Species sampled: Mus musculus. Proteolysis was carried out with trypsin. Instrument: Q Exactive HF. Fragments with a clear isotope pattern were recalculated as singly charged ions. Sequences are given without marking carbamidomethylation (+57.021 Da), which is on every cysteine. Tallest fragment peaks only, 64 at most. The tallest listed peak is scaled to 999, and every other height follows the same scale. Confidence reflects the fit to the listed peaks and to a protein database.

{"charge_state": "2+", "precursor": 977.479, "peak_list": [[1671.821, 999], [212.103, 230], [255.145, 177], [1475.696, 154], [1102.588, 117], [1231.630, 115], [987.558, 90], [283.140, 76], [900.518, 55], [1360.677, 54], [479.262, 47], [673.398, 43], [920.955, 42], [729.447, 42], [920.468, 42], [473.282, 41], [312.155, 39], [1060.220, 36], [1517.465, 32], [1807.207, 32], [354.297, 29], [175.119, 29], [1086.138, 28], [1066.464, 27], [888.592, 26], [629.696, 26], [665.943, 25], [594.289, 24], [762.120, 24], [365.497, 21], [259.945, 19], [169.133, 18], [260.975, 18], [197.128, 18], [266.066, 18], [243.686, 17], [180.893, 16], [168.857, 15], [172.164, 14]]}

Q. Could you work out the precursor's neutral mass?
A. Mass (neutral) 1952.943 Da, computed as (m/z − 1.00728) × 2.

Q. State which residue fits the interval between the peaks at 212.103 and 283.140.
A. Delta = 71.037; match: alanine (A) (residue mass 71.037).

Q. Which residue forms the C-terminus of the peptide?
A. Arginine, i.e. R.

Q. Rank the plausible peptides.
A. GGPAPVDEEDSGGLTVQGLR
Posterior probability: 99%

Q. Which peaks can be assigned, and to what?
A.
169.13	int(PV-CO)
175.12	y1
197.13	int(PV)
212.10	b3
255.15	a4
283.14	b4
312.16	int(PVD)
473.28	y4
479.26	b6
594.29	b7
673.40	y6
900.52	y9
987.56	y10
1102.59	y11
1231.63	y12
1360.68	y13
1475.70	y14
1671.82	y16

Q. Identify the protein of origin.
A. E3 ubiquitin-protein ligase ZNF598 (Znf598, Q80YR4), residues 540 to 559.